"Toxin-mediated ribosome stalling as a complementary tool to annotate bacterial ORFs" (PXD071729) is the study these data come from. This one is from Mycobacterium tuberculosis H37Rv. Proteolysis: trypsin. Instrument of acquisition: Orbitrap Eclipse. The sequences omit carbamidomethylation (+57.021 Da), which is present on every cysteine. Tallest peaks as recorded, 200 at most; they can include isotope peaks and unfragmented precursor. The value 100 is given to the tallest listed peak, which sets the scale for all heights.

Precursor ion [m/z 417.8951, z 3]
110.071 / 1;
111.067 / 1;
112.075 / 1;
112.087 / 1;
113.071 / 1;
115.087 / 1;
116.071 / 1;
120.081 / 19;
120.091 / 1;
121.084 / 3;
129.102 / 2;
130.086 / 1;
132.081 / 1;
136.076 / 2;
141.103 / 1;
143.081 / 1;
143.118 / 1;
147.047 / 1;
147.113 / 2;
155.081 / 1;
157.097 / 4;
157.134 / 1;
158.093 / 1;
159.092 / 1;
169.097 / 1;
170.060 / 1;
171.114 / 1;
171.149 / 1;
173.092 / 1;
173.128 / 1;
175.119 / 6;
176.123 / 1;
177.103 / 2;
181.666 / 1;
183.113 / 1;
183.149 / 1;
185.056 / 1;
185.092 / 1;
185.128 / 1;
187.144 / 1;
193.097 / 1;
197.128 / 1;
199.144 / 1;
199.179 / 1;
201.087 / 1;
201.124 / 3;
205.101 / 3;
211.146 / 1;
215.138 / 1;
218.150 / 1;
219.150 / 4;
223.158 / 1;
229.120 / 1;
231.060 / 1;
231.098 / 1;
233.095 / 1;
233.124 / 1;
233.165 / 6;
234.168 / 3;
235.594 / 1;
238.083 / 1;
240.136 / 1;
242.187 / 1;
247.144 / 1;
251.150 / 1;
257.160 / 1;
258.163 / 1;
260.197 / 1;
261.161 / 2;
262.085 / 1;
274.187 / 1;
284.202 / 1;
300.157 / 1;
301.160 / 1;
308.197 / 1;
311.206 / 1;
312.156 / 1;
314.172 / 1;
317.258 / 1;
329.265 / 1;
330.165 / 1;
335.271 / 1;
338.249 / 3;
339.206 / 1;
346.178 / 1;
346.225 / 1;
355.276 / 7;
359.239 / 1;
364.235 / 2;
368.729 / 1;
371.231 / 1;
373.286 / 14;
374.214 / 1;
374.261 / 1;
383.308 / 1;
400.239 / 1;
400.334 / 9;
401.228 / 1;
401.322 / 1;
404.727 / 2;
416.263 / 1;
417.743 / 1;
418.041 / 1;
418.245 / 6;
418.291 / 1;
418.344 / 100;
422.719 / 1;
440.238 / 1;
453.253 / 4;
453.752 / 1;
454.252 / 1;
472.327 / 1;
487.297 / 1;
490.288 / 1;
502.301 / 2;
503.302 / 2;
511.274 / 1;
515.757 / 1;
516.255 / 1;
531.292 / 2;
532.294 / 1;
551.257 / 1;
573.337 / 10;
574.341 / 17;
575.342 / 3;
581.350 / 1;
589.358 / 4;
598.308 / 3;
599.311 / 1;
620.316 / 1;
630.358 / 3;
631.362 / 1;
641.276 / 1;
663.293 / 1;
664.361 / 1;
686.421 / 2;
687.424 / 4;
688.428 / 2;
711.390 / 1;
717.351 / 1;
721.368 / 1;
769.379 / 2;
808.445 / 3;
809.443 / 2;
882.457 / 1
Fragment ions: 110.071 imm. H | 112.087 imm. R-NH3 | 158.093 y1-NH3+ | 175.119 y1+ | 176.123 y1+ isotope | 205.101 a2+ | 233.095 b2+ | 346.178 b3+ | 404.727 y8++ | 440.238 y4+ | 453.253 y9++ | 453.752 y9++ isotope | 454.252 y9++ 2nd isotope | 511.274 y5+ | 598.308 y6+ | 599.311 y6+ isotope | 711.390 y7+ | 808.445 y8+ | 809.443 y8+ isotope
Leading candidate: TMIPPLSAAGHR at M+1 [fairly confident]
Molecular formula: C54H91N17O15S
Calculated monoisotopic mass: 1249.6601 Da
Bonds covered: 8 of 11
Stretches of unproven order: T1-M2, A9-H11